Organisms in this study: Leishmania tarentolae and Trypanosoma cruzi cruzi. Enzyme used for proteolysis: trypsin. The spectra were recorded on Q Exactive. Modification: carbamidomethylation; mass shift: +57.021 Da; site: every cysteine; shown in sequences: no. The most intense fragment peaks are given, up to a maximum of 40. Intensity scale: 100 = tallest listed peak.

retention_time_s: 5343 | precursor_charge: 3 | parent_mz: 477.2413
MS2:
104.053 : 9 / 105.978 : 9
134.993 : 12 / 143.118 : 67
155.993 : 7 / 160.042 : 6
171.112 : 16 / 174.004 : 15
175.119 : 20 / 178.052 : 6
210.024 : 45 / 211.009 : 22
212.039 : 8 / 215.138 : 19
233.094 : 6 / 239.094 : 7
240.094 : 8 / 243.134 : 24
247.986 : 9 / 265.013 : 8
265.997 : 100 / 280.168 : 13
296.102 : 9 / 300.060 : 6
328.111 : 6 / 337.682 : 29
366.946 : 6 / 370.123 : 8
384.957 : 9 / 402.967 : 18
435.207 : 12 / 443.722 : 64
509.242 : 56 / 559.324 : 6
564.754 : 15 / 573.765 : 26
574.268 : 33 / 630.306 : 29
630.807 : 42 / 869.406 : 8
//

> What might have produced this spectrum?
GLLEMPDDEVRR
Reliability: 99%
Not ruled out: none close

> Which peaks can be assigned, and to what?
143.12  a2+
443.72  y7++
509.24  y8++
630.81  y10++ isotope
574.27  y9++ isotope
337.68  y5++
630.31  y10++
573.77  y9++
243.13  internal LE
175.12  y1+
215.14  internal LE-CO
171.11  b2+
564.75  y9-H2O++
280.17  y4++
435.21  y7-NH3++
104.05  M immonium
869.41  y7-NH3+
328.11  internal PDD
559.32  y4+

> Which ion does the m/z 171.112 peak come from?
m/z 171.112 is assigned as b2+, that is, the first 2 residues (GL), charge 1+.